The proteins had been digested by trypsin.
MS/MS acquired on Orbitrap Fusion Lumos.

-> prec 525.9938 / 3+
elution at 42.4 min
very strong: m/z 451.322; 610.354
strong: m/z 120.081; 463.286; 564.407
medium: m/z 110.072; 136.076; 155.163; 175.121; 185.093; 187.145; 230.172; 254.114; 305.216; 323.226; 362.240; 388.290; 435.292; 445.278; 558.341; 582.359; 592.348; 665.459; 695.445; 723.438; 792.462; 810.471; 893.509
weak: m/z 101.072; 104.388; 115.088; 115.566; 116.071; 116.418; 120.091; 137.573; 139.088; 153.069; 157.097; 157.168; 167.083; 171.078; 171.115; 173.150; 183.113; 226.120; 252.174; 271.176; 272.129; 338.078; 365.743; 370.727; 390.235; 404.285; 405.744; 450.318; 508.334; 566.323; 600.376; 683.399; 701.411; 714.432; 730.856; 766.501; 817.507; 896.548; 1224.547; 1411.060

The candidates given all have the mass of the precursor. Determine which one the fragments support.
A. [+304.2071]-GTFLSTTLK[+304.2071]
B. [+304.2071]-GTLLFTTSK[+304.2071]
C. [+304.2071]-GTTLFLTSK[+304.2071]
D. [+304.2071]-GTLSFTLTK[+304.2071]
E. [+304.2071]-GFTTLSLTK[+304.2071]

A; [+304.2071]-GTFLSTTLK[+304.2071]. Match counts for b and y ions: 9 for A, 4 for B, 3 for C, 6 for D and 4 for E.

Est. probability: 99%
What each peak is:
- 120.08: immonium F
- 305.22: tag ion
- 362.24: b1
- 435.29: a2
- 445.28: b2-H2O
- 451.32: y1
- 463.29: b2
- 564.41: y2
- 582.36: a3
- 592.35: b3-H2O
- 610.35: b3
- 665.46: y3
- 695.45: a4
- 723.44: b4
- 766.50: y4
- 792.46: b5-H2O
- 810.47: b5
- 893.51: b6-H2O